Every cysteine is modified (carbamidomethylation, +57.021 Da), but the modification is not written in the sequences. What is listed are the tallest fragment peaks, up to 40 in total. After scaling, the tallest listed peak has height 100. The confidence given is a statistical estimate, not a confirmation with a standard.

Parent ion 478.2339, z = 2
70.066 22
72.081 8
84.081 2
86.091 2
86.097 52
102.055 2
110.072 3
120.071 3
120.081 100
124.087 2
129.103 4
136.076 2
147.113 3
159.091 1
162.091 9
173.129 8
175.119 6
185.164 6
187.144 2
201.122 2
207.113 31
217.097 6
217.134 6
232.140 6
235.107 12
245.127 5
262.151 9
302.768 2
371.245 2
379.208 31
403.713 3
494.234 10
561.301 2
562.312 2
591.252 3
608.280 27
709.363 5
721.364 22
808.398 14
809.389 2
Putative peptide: FSLNDFGR (99%)
Chemical formula: C43H62N12O13 | Calculated monoisotopic mass: 954.4559 Da | Error: -2.8 ppm | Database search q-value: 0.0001 | Protein: Cuticular protein 97Eb (Cpr97Eb, Q9VB81) | Position in protein: 146-153 | Organism: Drosophila melanogaster | Neutral mass: 954.453 Da
Assignments: 120.081: F immonium; 86.097: L/I immonium; 379.208: y3; 207.113: a2; 608.280: y5; 721.364: y6; 808.398: y7; 235.107: b2; 494.234: y4; 173.129: int. SL-CO; 217.097: b2-H2O; 175.119: y1; 232.140: y2; 591.252: y5-NH3; 201.122: int. SL

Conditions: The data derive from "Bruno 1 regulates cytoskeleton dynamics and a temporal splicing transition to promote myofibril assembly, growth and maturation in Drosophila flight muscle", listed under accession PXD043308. This one is from Drosophila melanogaster. Digestion was done with trypsin. Mass spectrometer Q Exactive HF, fragmentation HCD.